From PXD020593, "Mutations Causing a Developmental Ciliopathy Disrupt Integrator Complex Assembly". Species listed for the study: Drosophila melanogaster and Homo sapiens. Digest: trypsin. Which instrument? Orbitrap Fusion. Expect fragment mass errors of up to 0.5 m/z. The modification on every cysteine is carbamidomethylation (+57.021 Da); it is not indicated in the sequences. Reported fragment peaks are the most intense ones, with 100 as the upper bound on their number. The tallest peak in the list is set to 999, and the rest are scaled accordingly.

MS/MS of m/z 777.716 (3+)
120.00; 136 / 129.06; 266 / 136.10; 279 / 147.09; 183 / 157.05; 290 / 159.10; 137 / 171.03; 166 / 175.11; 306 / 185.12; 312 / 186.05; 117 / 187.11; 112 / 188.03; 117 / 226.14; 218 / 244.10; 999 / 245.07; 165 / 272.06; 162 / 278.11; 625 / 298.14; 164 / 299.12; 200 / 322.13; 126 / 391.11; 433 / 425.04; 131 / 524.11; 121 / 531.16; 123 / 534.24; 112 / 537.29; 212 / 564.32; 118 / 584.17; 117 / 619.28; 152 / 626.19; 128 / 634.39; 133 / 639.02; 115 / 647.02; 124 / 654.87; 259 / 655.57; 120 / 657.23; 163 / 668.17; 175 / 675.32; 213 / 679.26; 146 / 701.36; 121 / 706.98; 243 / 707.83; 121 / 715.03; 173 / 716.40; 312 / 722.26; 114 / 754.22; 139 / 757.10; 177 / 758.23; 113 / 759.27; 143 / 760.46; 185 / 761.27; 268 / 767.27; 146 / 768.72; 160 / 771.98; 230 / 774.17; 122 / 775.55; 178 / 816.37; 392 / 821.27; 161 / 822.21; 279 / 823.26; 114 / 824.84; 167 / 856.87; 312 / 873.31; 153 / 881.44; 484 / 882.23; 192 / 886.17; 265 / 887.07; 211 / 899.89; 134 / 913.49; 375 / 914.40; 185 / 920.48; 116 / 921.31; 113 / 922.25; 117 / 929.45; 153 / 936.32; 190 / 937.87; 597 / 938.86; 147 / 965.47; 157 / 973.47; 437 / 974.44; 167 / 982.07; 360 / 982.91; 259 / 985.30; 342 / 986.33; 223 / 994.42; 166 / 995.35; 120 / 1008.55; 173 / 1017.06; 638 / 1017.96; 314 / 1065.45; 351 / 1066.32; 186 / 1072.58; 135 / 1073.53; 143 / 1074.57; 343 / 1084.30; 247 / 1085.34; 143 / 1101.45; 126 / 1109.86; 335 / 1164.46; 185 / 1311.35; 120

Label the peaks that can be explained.
120.00 is immonium F, 136.10 is immonium Y, 157.05 is a2 or y1-18, 159.10 is immonium W, 175.11 is y1, 185.12 is b2, 298.14 is b3, 564.32 is b10^2, 619.28 is b6, 706.98 is y11^2, 716.40 is y17^3, 771.98 is precursor-18^3, 775.55 is y12^2, 821.27 is y6, 856.87 is y13^2, 913.49 is y14^2, 936.32 is y7, 982.07 is y15^2, 1073.53 is y8

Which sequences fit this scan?
AILAHIYHHAMHDNWFQAR, 98%

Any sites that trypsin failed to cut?
Count: 0.

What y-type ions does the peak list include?
y1, y6, y7, y8, y11, y12, y13, y14, y15 and y17.

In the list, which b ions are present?
b2, b3, b6 and b10.

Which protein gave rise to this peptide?
Eukaryotic translation initiation factor 3 subunit C (eIF3c, A1ZAX1, Drosophila melanogaster), residues 534 to 552.